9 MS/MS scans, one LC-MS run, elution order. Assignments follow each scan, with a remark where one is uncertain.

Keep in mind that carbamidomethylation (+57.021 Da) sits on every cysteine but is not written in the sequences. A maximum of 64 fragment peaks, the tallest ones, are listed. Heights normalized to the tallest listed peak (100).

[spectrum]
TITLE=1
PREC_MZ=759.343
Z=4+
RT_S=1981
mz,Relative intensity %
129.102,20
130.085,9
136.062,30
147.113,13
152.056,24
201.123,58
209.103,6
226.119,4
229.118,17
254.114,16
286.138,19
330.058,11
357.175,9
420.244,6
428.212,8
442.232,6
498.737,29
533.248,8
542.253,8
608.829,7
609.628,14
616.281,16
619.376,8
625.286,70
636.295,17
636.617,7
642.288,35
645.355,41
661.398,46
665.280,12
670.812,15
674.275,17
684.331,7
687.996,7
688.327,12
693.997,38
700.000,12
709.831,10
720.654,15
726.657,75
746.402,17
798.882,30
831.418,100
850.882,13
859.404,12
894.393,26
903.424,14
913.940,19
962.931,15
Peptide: DLGAAAHYTGDKAS[+79.9663]PDQNASTHTPQSSVK
Chance of being right: 75%
Other contenders: DLGAAAHYT[+79.9663]GDKASPDQNASTHTPQSSVK, 10%
Localization is not certain.
Protein's organism: Homo sapiens
Assigned peaks (top candidate): 201.123 a2; 645.355 y6; 798.882 y15++; 129.102 y1-H2O; 286.138 b3; 746.402 y7; 229.118 b2; 670.812 b14-H3PO4++; 147.113 y1; 357.175 b4; 130.085 y1-NH3; 428.212 b5; 684.331 y13-NH3++; 442.232 y8++; 420.244 y4

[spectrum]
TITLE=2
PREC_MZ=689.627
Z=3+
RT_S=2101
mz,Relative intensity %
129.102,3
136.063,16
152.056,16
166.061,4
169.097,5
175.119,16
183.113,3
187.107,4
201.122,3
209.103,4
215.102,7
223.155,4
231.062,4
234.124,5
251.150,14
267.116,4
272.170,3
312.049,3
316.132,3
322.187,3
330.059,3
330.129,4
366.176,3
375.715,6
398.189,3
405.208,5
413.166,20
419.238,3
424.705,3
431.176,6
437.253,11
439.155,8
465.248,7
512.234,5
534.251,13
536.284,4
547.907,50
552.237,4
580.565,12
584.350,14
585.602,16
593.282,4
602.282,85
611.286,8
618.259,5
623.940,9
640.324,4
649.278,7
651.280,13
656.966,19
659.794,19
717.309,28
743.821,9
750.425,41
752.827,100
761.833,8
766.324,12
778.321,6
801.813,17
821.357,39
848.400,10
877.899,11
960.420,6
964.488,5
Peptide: VDLHADDSRIS[+79.9663]EDETER
Chance of being right: 85%
Other contenders: VDLHADDS[+79.9663]RISEDETER, 15%
Localization is not certain.
Calculated monoisotopic mass: 2065.8590 Da
Protein's organism: Homo sapiens
Assigned peaks (top candidate): 752.827 y13-H3PO4++; 602.282 y10-H3PO4++; 821.357 y14-H3PO4++; 717.309 y12-H3PO4++; 659.794 y11-H3PO4++; 656.966 p-H3PO4+++; 801.813 y13++; 175.119 y1; 251.150 internal-LH; 651.280 y10++; 534.251 y4; 580.565 y14+++; 766.324 b7; 437.253 a4; 877.899 y15-H3PO4++; 439.155 internal-HADD; 649.278 y5; 465.248 b4; 215.102 b2; 778.321 y6; 960.420 y8-H3PO4; 405.208 y3; 618.259 y15+++; 223.155 internal-LH-CO; 209.103 internal-HA; 187.107 a2; 536.284 b5; 231.062 internal-DD; 316.132 y5-H2O++; 366.176 internal-DLH; 322.187 internal-LHA

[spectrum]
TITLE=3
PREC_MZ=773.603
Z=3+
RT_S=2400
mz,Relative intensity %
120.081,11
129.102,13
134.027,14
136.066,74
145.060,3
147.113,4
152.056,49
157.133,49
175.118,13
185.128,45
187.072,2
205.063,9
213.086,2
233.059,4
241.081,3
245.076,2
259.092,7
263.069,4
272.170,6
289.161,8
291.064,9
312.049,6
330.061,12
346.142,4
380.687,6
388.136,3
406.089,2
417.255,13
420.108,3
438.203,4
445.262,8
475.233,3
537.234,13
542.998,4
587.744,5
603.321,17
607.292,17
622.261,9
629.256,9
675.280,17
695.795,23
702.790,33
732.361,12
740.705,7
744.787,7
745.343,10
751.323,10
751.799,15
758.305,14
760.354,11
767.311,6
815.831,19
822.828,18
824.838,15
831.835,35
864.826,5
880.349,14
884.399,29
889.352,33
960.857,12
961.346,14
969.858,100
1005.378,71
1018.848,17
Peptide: no peptide assigned

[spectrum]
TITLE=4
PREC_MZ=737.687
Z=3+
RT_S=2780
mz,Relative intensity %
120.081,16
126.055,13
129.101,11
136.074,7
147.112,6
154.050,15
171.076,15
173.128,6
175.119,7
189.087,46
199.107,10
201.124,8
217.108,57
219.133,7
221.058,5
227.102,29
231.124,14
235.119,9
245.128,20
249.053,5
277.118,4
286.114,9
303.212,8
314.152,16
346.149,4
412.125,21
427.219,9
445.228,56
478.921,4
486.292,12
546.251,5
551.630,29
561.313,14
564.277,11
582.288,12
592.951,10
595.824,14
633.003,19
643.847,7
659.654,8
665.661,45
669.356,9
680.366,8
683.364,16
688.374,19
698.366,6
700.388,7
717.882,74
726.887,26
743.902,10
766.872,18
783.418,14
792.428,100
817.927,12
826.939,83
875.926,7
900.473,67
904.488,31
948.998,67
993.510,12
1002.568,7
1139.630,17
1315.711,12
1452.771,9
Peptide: SEPFS[+79.9663]PSLRPEPPKHPESI
Chance of being right: 98%
Other contenders: none in contention
Calculated monoisotopic mass: 2210.0409 Da
Protein's organism: Homo sapiens
Assigned peaks: 792.428 y14++; 826.939 y15-H3PO4++; 948.998 y17-H3PO4++; 900.473 y16-H3PO4++; 445.228 y4; 189.087 a2; 665.661 y17+++; 904.488 y8; 227.102 internal-EP; 412.125 internal-PFS[+79.9663]; 245.128 internal-PF; 120.081 F immonium; 783.418 y14-H2O++; 582.288 y5; 564.277 y5-H2O; 743.902 y13++; 199.107 internal-EP-CO; 235.119 internal-HP; 427.219 y4-H2O; 201.124 y2-H2O; 875.926 y15++; 700.388 y12++; 643.847 y11++; 219.133 y2

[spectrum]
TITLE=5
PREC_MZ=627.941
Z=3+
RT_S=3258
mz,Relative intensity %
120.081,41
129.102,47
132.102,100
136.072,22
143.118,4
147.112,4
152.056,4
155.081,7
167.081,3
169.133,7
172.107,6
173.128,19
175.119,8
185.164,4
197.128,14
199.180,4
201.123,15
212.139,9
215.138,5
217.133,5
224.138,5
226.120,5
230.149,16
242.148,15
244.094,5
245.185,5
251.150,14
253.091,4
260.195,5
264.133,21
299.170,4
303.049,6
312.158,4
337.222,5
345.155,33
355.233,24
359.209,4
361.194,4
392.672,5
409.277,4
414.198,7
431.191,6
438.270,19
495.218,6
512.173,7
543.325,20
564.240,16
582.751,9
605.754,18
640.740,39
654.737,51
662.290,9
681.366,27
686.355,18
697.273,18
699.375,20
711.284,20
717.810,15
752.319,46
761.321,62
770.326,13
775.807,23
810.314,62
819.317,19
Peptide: KTS[+79.9663]DANETEDHLESLI
Chance of being right: 70%
Other contenders: KTSDANET[+79.9663]EDHLESLI, 20%; KT[+79.9663]SDANETEDHLESLI, 5%
Localization is not certain.
Protein's organism: Homo sapiens
Assigned peaks (top candidate): 132.102 y1; 810.314 b14-H2O++; 654.737 b11++; 775.807 b13++; 711.284 b12++; 819.317 b14++; 605.754 b11-H3PO4++; 230.149 b2; 770.326 b14-H3PO4++; 662.290 b12-H3PO4++; 212.139 b2-H2O; 414.198 b4-H3PO4; 512.173 b4; 495.218 internal-EDHL; 245.185 y2; 299.170 b3-H3PO4

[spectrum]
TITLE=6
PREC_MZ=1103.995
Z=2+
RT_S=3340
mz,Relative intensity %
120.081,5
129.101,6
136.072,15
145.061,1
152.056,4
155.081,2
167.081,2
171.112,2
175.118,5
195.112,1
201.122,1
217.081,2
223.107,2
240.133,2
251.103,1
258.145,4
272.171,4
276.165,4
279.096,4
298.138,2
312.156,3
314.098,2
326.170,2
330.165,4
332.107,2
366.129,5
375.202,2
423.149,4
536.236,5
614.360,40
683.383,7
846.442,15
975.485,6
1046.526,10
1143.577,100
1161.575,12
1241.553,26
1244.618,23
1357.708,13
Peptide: LGSYDSELTPAEYS[+79.9663]PQLTR
Chance of being right: 90%
Other contenders: none in contention
Calculated monoisotopic mass: 2205.9831 Da
Protein's organism: Homo sapiens
Assigned peaks: 1143.577 y10-H3PO4; 614.360 y5; 1241.553 y10; 1244.618 y11-H3PO4; 846.442 y7-H3PO4; 1357.708 y12-H3PO4; 1046.526 y9-H3PO4; 683.383 y6-H3PO4; 975.485 y8-H3PO4; 175.118 y1; 366.129 internal-SYD; 536.236 b5; 258.145 b3; 423.149 internal-GSYD; 330.165 internal-SEL; 276.165 y2; 279.096 internal-YD; 312.156 internal-SEL-H2O; 171.112 b2; 240.133 b3-H2O; 298.138 internal-PAE; 223.107 internal-SY-CO; 314.098 internal-DSE-H2O; 217.081 internal-SE; 332.107 internal-DSE; 145.061 internal-GS; 251.103 internal-SY

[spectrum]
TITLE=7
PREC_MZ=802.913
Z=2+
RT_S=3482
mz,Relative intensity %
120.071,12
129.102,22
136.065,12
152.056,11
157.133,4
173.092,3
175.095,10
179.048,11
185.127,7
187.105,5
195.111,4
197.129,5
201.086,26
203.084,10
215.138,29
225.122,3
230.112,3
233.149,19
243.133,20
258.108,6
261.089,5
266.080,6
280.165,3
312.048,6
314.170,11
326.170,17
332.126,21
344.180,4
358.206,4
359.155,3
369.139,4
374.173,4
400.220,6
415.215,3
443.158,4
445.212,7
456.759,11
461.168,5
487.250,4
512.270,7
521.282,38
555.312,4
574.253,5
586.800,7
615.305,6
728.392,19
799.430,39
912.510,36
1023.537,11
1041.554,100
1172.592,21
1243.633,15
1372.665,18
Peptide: KTQEQLALEMAELT
Chance of being right: 99%
Other contenders: none in contention
Calculated monoisotopic mass: 1603.8127 Da
Protein's organism: Homo sapiens
Assigned peaks: 1041.554 b9; 799.430 b7; 521.282 b9++; 912.510 b8; 215.138 y2-H2O; 201.086 internal-AE; 332.126 internal-EMA; 1172.592 b10; 243.133 internal-LE; 233.149 y2; 728.392 b6; 1372.665 b12; 1243.633 b11; 314.170 internal-ALE; 456.759 b8++; 1023.537 b9-H2O; 203.084 internal-MA; 185.127 internal-LA; 512.270 b9-H2O++; 445.212 internal-ALEM; 586.800 b10++; 615.305 b5; 400.220 b7++; 258.108 internal-QE; 261.089 internal-EM; 461.168 internal-EMAE; 487.250 b4; 374.173 internal-LEM; 344.180 y3-H2O; 157.133 internal-LA-CO; 358.206 b3; 225.122 internal-LE-H2O; 359.155 internal-TQE; 415.215 y4-H2O; 230.112 internal-TQ; 173.092 internal-AE-CO

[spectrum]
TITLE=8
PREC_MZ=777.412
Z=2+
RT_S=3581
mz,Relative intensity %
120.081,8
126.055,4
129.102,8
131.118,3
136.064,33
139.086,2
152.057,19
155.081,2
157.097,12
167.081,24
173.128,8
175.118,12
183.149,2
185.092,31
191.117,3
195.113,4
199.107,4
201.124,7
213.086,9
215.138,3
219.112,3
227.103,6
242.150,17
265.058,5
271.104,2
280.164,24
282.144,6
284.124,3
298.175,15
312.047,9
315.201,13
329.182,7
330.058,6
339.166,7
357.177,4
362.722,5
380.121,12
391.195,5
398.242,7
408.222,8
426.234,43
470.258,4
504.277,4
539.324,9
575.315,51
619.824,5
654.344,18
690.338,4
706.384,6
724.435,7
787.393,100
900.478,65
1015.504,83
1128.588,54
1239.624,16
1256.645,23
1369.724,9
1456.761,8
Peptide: PSLQIDIPDALSER
Chance of being right: 99%
Other contenders: none in contention
Calculated monoisotopic mass: 1552.8097 Da
Protein's organism: Homo sapiens
Assigned peaks: 787.393 y7; 1015.504 y9; 900.478 y8; 1128.588 y10; 575.315 y5; 426.234 b4; 185.092 b2; 167.081 b2-H2O; 280.164 b3-H2O; 1256.645 y11; 654.344 b6; 242.150 internal-LQ; 1239.624 y11-NH3; 298.175 b3; 157.097 a2; 175.118 y1; 213.086 internal-PD; 1369.724 y12; 1456.761 y13; 408.222 b4-H2O; 173.128 internal-SL-CO; 398.242 a4; 329.182 internal-SLQ; 201.124 internal-SL; 619.824 y11-H2O++; 391.195 y3; 690.338 y6; 357.177 internal-QID; 470.258 internal-LQID; 504.277 y4; 284.124 internal-PDA

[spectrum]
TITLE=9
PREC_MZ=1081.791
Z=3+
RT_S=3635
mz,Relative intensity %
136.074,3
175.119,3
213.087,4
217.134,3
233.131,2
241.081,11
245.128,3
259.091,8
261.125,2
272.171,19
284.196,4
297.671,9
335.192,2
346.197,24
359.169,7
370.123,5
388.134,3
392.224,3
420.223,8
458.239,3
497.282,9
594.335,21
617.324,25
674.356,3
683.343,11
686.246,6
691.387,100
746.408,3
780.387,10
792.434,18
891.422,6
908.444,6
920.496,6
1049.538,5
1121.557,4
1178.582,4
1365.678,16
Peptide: IGLLGEYGGDS[+79.9663]DYEEEEEEEQTPPPQPR
Chance of being right: 70%
Other contenders: IGLLGEYGGDSDY[+79.9663]EEEEEEEQTPPPQPR, 15%
Localization is not certain.
Protein's organism: Homo sapiens
Assigned peaks (top candidate): 691.387 y6; 346.197 y6++; 594.335 y5; 272.171 y2; 792.434 y7; 241.081 internal-EE-H2O; 297.671 y5++; 497.282 y4; 420.223 internal-PPPQ; 259.091 internal-EE; 920.496 y8; 1049.538 y9; 370.123 internal-EEE-H2O; 284.196 b3; 1178.582 y10; 388.134 internal-EEE; 746.408 b7; 674.356 y6-NH3; 175.119 y1; 136.074 Y immonium

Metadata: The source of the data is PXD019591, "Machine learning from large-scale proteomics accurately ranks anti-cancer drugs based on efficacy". organism=Homo sapiens. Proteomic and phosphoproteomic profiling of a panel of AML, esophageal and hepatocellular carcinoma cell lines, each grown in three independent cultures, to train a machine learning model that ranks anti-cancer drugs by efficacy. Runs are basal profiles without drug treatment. Proteins were proteolysed with trypsin. Data acquired on Q Exactive Plus.